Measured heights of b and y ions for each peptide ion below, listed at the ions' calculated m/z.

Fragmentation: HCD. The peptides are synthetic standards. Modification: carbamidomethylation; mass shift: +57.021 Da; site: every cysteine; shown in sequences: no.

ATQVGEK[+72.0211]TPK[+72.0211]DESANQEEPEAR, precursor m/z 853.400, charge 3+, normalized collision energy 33
* 173.092 -> 7 = b_2
* 175.119 -> 43 = y_1
* 246.156 -> 26 = y_2
* 301.151 -> 27 = b_3
* 400.219 -> 17 = b_4
* 472.251 -> 100 = y_4
* 601.294 -> 43 = y_5
* 730.337 -> 50 = y_6
* 786.399 -> 15 = b_7
* 836.376 -> 84 = y_14^2
* 858.395 -> 29 = y_7
* 887.447 -> 11 = b_8
* 972.438 -> 50 = y_8
* 1043.475 -> 33 = y_9
* 1130.507 -> 24 = y_10
* 1259.550 -> 15 = y_11
* 1374.577 -> 35 = y_12
* 1671.746 -> 12 = y_14

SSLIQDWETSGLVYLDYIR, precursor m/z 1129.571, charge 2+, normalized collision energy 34
* 175.119 -> 100 = y_1
* 288.155 -> 74 = b_3
* 288.203 -> 18 = y_2
* 451.266 -> 62 = y_3
* 679.377 -> 18 = y_5
* 842.441 -> 73 = y_6
* 941.509 -> 58 = y_7
* 1111.615 -> 31 = y_9
* 1198.647 -> 67 = y_10
* 1299.694 -> 78 = y_11
* 1428.737 -> 60 = y_12
* 1614.816 -> 33 = y_13
* 1729.843 -> 48 = y_14
* 1857.902 -> 23 = y_15

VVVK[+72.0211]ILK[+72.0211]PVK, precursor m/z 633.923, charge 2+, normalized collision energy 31
* 147.113 -> 100 = y_1
* 199.144 -> 68 = b_2
* 246.181 -> 1 = y_2
* 298.213 -> 15 = b_3
* 343.234 -> 62 = y_3
* 485.321 -> 14 = y_7^2
* 498.329 -> 12 = b_4
* 534.855 -> 16 = y_8^2
* 543.350 -> 24 = y_4
* 611.413 -> 6 = b_5
* 656.434 -> 41 = y_5
* 724.497 -> 1 = b_6
* 769.518 -> 43 = y_6
* 924.613 -> 1 = b_7
* 969.634 -> 35 = y_7
* 1068.703 -> 36 = y_8
* 1167.771 -> 2 = y_9

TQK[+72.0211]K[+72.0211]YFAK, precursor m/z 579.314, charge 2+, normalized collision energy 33
* 147.113 -> 37 = y_1
* 218.150 -> 38 = y_2
* 230.114 -> 36 = b_2
* 365.218 -> 34 = y_3
* 430.230 -> 16 = b_3
* 464.761 -> 7 = y_6^2
* 528.282 -> 49 = y_4
* 528.790 -> 3 = y_7^2
* 630.346 -> 6 = b_4
* 728.398 -> 58 = y_5
* 793.409 -> 5 = b_5
* 928.514 -> 100 = y_6
* 1056.572 -> 7 = y_7

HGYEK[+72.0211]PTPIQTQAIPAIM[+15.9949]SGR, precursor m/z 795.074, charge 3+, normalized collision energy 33
* 175.119 -> 5 = y_1
* 195.088 -> 3 = b_2
* 232.140 -> 1 = y_2
* 290.150 -> 2 = y_5^2
* 319.172 -> 2 = y_3
* 344.158 -> 2 = b_5^2
* 358.151 -> 3 = b_3
* 374.195 -> 19 = y_7^2
* 392.685 -> 2 = b_6^2
* 430.737 -> 2 = y_8^2
* 443.209 -> 6 = b_7^2
* 466.208 -> 3 = y_4
* 487.194 -> 9 = b_4
* 491.735 -> 4 = b_8^2
* 548.277 -> 4 = b_9^2
* 579.292 -> 5 = y_5
* 612.306 -> 2 = b_10^2
* 650.329 -> 4 = y_6
* 662.830 -> 6 = b_11^2
* 687.310 -> 38 = b_5
* 747.382 -> 100 = y_7
* 762.378 -> 14 = b_13^2
* 784.362 -> 2 = b_6
* 860.466 -> 15 = y_8
* 885.410 -> 41 = b_7
* 931.503 -> 18 = y_9
* 1059.562 -> 7 = y_10
* 1095.547 -> 33 = b_9
* 1160.609 -> 10 = y_11
* 1223.605 -> 14 = b_10
* 1288.668 -> 3 = y_12
* 1324.653 -> 4 = b_11
* 1452.712 -> 1 = b_12
* 1498.805 -> 1 = y_14
* 1523.749 -> 6 = b_13
* 1636.833 -> 3 = b_14

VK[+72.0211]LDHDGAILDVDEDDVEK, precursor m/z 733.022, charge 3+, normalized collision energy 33
* 147.113 -> 12 = y_1
* 276.155 -> 15 = y_2
* 300.192 -> 16 = b_2
* 333.184 -> 3 = b_5^2
* 375.224 -> 11 = y_3
* 390.698 -> 3 = b_6^2
* 413.276 -> 5 = b_3
* 419.209 -> 21 = b_7^2
* 454.727 -> 30 = b_8^2
* 490.251 -> 12 = y_4
* 511.269 -> 4 = b_9^2
* 528.303 -> 3 = b_4
* 605.278 -> 22 = y_5
* 625.325 -> 3 = b_11^2
* 665.362 -> 6 = b_5
* 734.320 -> 25 = y_6
* 780.389 -> 7 = b_6
* 837.410 -> 11 = b_7
* 849.347 -> 51 = y_7
* 908.447 -> 100 = b_8
* 948.416 -> 26 = y_8
* 1021.531 -> 48 = b_9
* 1063.443 -> 45 = y_9
* 1134.615 -> 3 = b_10
* 1176.527 -> 25 = y_10
* 1249.642 -> 14 = b_11
* 1289.611 -> 4 = y_11

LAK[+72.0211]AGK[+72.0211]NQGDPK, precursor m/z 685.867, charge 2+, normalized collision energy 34
* 147.113 -> 12 = y_1
* 185.128 -> 11 = b_2
* 244.166 -> 100 = y_2
* 359.193 -> 3 = y_3
* 385.245 -> 59 = b_3
* 416.214 -> 8 = y_4
* 456.282 -> 5 = b_4
* 493.749 -> 1 = y_9^2
* 513.303 -> 3 = b_5
* 544.273 -> 6 = y_5
* 593.807 -> 10 = y_10^2
* 629.325 -> 1 = y_11^2
* 658.315 -> 15 = y_6
* 713.419 -> 3 = b_6
* 827.462 -> 1 = b_7
* 858.432 -> 6 = y_7
* 915.453 -> 54 = y_8
* 955.521 -> 1 = b_8
* 986.490 -> 65 = y_9
* 1127.569 -> 2 = b_10
* 1186.606 -> 13 = y_10
* 1257.643 -> 3 = y_11

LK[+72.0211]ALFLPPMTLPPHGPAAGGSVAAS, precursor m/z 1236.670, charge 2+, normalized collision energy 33
* 314.207 -> 71 = b_2
* 385.245 -> 96 = b_3
* 498.329 -> 40 = b_4
* 645.397 -> 28 = b_5
* 981.475 -> 51 = y_12
* 1175.580 -> 100 = y_14
* 1714.858 -> 38 = y_19

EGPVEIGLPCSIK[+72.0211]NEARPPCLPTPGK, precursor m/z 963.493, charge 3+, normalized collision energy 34
* 147.113 -> 16 = y_1
* 187.071 -> 5 = b_2
* 204.134 -> 8 = y_2
* 284.124 -> 9 = b_3
* 301.187 -> 100 = y_3
* 383.193 -> 19 = b_4
* 402.235 -> 5 = y_4
* 499.287 -> 28 = y_5
* 512.235 -> 20 = b_5
* 612.372 -> 8 = y_6
* 625.319 -> 8 = b_6
* 682.341 -> 6 = b_7
* 795.425 -> 6 = b_8
* 1303.177 -> 3 = y_23^2

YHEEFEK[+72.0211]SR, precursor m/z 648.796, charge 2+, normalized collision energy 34
* 175.119 -> 14 = y_1
* 262.151 -> 4 = y_2
* 301.130 -> 65 = b_2
* 430.172 -> 15 = b_3
* 462.267 -> 9 = y_3
* 559.215 -> 3 = b_4
* 567.265 -> 43 = y_8^2
* 591.310 -> 5 = y_4
* 738.378 -> 21 = y_5
* 835.326 -> 2 = b_6
* 867.421 -> 38 = y_6
* 996.463 -> 100 = y_7
* 1035.442 -> 1 = b_7
* 1133.522 -> 3 = y_8

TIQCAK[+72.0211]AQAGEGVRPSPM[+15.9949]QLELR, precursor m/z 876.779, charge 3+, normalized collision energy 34
* 175.119 -> 42 = y_1
* 215.139 -> 42 = b_2
* 288.203 -> 32 = y_2
* 343.198 -> 33 = b_3
* 699.880 -> 22 = y_12^2
* 764.401 -> 7 = y_13^2
* 792.912 -> 29 = y_14^2
* 828.430 -> 54 = y_15^2
* 845.419 -> 6 = b_7
* 892.460 -> 46 = y_16^2
* 912.457 -> 9 = b_17^2
* 927.978 -> 100 = y_17^2
* 1028.036 -> 54 = y_18^2
* 1063.555 -> 50 = y_19^2
* 1086.561 -> 13 = y_9
* 1227.609 -> 22 = b_22^2